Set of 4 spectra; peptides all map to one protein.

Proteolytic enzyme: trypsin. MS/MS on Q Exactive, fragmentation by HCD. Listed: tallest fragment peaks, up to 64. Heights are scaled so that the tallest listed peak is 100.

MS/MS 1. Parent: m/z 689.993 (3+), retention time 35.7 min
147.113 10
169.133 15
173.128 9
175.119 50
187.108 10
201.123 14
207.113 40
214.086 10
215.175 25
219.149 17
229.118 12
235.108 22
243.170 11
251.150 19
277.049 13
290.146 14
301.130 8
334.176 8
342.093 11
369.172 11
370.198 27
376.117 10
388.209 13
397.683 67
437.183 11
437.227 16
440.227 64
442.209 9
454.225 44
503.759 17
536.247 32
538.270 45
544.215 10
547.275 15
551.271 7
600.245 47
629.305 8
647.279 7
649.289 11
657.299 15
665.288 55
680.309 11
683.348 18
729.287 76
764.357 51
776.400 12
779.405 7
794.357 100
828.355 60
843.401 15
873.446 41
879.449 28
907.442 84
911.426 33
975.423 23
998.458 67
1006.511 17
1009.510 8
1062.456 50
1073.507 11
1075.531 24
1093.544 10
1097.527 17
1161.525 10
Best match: HLHYEGGIVSFVEYM[Oxidation]DR
Confidence: secure, 99%
Also possible: none
Ions assigned:
ion	m/z
y1	175.12
int VS	187.11
int VE-CO	201.12
int SF-CO	207.11
int VE	229.12
int SF	235.11
b2	251.15
y2	290.15
int HY	301.13
int VSF	334.18
b6++	369.17
b3-H2O	370.20
b3	388.21
b7++	397.68
y3	437.18
b8++	454.23
b9++	503.76
y4-CH4SO	536.25
b10-H2O++	538.27
b10++	547.28
b4	551.27
y4	600.25
y5-CH4SO	665.29
b5	680.31
y5	729.29
y6-CH4SO	764.36
b7	794.36
y6	828.36
a8	879.45
b8	907.44
y7-CH4SO	911.43
y7	975.42
y8-CH4SO	998.46
b9	1006.51
y8	1062.46
b10-H2O	1075.53
b10	1093.54
y9-CH4SO	1097.53
y9	1161.53

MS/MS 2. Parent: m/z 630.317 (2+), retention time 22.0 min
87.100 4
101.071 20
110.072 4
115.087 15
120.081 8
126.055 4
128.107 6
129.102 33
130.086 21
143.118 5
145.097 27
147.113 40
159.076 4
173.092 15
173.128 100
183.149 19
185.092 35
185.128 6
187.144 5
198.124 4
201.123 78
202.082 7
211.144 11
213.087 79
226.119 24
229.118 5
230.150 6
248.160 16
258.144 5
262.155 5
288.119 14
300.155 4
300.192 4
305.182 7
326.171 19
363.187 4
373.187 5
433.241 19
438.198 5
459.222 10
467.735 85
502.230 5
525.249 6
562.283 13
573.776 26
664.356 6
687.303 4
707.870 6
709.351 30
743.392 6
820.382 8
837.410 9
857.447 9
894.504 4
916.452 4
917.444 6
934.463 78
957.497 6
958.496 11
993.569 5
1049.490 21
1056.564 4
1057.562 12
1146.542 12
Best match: IPDPQFEGQTK
Confidence: secure, 99%
Also possible: none
Ions assigned:
ion	m/z
imm(Q)	101.07
imm(F)	120.08
y1-H2O	129.10
y1-NH3	130.09
y1	147.11
a2	183.15
int PD-CO	185.09
int PQ-CO	198.12
b2	211.14
int PD	213.09
int PQ	226.12
y2-H2O	230.15
y2	248.16
b3	326.17
int PQF	373.19
y4	433.24
int PDPQ	438.20
y8-NH3++	459.22
y8++	467.74
int PQFE	502.23
y9++	525.25
y5	562.28
y10++	573.78
y6	709.35
y7-NH3	820.38
y7	837.41
y8-H2O	916.45
y8-NH3	917.44
y8	934.46
y9	1049.49
y10	1146.54

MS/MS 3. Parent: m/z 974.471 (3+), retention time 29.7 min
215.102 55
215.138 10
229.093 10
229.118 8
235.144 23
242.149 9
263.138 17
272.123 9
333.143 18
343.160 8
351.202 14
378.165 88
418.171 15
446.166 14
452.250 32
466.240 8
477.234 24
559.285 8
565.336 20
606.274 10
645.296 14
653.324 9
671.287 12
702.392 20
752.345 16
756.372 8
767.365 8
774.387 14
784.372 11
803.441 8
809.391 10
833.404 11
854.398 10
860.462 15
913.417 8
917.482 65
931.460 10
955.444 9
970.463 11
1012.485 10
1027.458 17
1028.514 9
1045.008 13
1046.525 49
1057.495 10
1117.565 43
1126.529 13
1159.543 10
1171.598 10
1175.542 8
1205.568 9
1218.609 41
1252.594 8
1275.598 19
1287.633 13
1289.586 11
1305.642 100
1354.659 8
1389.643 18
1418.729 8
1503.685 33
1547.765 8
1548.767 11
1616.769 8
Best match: DVYVENIHSFANNISTAEGGTHLTGFK
Confidence: secure, 99%
Also possible: none
Ions assigned:
ion	m/z
b2	215.10
int LT	215.14
int NN	229.09
int VE	229.12
int VY-CO	235.14
int VY	263.14
int VEN	343.16
y3	351.20
b3	378.17
y4	452.25
b4	477.23
y11++	559.29
y5	565.34
b5	606.27
y13++	653.32
y6	702.39
b13++	752.35
y7	803.44
b7	833.40
y8	860.46
y9	917.48
b8	970.46
y10-H2O	1028.51
y20++	1045.01
y10	1046.53
b9	1057.50
y11	1117.57
y12	1218.61
b11	1275.60
y13-H2O	1287.63
y13	1305.64
b12	1389.64
y14	1418.73
b13	1503.69
b14	1616.77

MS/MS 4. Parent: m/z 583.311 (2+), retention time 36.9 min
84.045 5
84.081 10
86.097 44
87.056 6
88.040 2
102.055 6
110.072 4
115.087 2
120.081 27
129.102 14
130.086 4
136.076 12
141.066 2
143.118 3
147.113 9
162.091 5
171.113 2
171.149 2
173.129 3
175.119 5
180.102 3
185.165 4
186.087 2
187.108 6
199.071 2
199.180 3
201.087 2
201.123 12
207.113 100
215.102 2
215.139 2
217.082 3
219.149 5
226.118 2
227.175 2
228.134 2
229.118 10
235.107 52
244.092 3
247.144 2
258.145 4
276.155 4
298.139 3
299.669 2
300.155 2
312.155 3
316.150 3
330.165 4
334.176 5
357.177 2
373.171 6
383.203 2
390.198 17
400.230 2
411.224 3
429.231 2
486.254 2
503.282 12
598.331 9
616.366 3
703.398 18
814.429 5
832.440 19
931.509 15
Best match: SFVESIINEK
Confidence: secure, 99%
Also possible: none
Ions assigned:
ion	m/z
imm(E-H2O)	84.05
imm(K-NH3)	84.08
imm(L/I)	86.10
imm(N)	87.06
imm(E)	102.06
imm(F)	120.08
y1-H2O	129.10
y1-NH3	130.09
y1	147.11
int SI-CO	173.13
int ES-H2O	199.07
int II-CO	199.18
int SI	201.12
a2	207.11
int ES	217.08
int FV-CO	219.15
int II	227.18
int IN	228.13
int VE	229.12
b2	235.11
int NE	244.09
int FV	247.14
y2-H2O	258.15
y2	276.16
int VES-H2O	298.14
int ESI-H2O	312.16
int VES	316.15
int ESI	330.17
b3	334.18
int INE	357.18
y3-NH3	373.17
y3	390.20
int VESI	429.23
y4-NH3	486.25
y4	503.28
y5	616.37
y6	703.40
y7-H2O	814.43
y7	832.44
y8	931.51

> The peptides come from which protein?
DNA gyrase subunit B (gyrB, A3DHZ9, Acetivibrio thermocellus).

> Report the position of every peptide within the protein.
HLHYEGGIVSFVEYMDR (221-237), DVYVENIHSFANNISTAEGGTHLTGFK (266-292), IPDPQFEGQTK (333-343), SFVESIINEK (353-362).

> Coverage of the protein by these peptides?
They cover 65 of 641 residues (10%).